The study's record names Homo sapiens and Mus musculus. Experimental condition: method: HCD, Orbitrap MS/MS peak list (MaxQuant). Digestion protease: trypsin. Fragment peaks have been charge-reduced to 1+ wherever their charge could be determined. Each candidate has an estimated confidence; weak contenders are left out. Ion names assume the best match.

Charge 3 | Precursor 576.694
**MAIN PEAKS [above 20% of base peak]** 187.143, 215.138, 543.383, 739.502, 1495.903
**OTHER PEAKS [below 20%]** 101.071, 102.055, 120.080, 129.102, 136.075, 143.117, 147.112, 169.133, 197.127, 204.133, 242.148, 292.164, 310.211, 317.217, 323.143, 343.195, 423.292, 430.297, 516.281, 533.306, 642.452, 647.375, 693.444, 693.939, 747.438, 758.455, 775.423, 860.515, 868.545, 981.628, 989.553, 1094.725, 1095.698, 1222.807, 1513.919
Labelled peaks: 147.11 is y1, 204.13 is y2, 317.22 is y3, 430.30 is y4, 543.38 is y5, 642.45 is y6, 739.50 is y7, 868.55 is y8, 981.63 is y9, 1222.81 is y11, 693.44 is y12^2, 1513.92 is y13, 215.14 is b2, 343.20 is b3, 747.44 is b6, 860.52 is b7, 989.55 is b8, 129.10 is y1-18, 1495.90 is y13-18, 197.13 is b2-18, 187.14 is a2, 242.15 is internal LQ, 292.16 is internal YK, 310.21 is internal PVL, 423.29 is internal PVLL, 533.31 is internal LQYK, 101.07 is immonium Q, 102.06 is immonium E, 136.08 is immonium Y, 693.94 is y12^2+i
Assignment: TLQYKLLEPVLLLGK
ID confidence: very strong
PTMs: none | Formula: C83H142N18O21 | Calculated mass: 1727.0597 Da | Matched intensity: 91% | Bond coverage: 12 of 14 | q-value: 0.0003 | Precursor neutral mass: 1727.060 Da